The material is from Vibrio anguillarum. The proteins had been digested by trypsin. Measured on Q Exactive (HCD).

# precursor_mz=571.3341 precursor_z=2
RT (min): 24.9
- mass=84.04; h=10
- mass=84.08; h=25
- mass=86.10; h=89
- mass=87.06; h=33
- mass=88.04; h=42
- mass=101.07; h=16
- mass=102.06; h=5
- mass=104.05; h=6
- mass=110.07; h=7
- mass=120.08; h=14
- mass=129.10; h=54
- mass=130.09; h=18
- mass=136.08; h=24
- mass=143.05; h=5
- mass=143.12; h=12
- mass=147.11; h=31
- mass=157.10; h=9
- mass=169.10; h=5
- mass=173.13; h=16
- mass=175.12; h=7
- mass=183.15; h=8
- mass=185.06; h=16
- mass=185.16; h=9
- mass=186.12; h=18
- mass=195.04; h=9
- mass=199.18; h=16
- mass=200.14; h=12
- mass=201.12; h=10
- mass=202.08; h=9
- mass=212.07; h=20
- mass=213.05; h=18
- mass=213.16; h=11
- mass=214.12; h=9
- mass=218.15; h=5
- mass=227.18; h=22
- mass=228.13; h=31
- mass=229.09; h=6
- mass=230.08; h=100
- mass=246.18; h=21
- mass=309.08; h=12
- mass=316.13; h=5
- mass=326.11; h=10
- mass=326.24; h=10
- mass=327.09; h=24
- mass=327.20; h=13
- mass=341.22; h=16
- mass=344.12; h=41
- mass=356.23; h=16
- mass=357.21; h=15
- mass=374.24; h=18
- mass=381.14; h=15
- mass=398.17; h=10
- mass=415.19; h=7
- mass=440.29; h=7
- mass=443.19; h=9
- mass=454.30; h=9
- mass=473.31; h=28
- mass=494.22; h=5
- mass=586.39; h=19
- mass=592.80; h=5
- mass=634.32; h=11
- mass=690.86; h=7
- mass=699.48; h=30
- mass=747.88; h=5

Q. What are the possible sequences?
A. DNNVLIVQVK - near certain

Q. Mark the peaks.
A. 84.04 (Q-NH3 immonium), 84.08 (K-NH3 immonium), 86.10 (L/I immonium), 87.06 (N immonium), 88.04 (a1), 101.07 (Q immonium), 129.10 (y1-H2O), 130.09 (y1-NH3), 147.11 (y1), 185.16 (internal VL-CO), 186.12 (internal NV-CO), 199.18 (internal LI-CO), 200.14 (internal VQ-CO), 202.08 (a2), 212.07 (b2-H2O), 213.05 (b2-NH3), 213.16 (internal VL), 214.12 (internal NV), 227.18 (internal LI), 228.13 (internal VQ), 229.09 (internal NN), 230.08 (b2), 246.18 (y2), 316.13 (a3), 326.11 (b3-H2O), 326.24 (internal VLI), 327.09 (b3-NH3), 327.20 (internal NVL), 341.22 (internal IVQ), 344.12 (b3), 356.23 (y3-H2O), 357.21 (y3-NH3), 374.24 (y3), 415.19 (a4), 440.29 (internal NVLI), 443.19 (b4), 454.30 (internal LIVQ), 473.31 (y4), 586.39 (y5), 699.48 (y6)

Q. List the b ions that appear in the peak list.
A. b2, b3 and b4.

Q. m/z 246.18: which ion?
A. m/z 246.18 = y2; the last 2 residues (VK), charge 1+.

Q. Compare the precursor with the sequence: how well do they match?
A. Using the theoretical m/z of 571.3324, one obtains an error of +3.0 ppm.

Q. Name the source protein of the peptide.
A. Outer membrane protein assembly factor BamA (bamA, A0ABR9Z2X7), residues 80 to 89.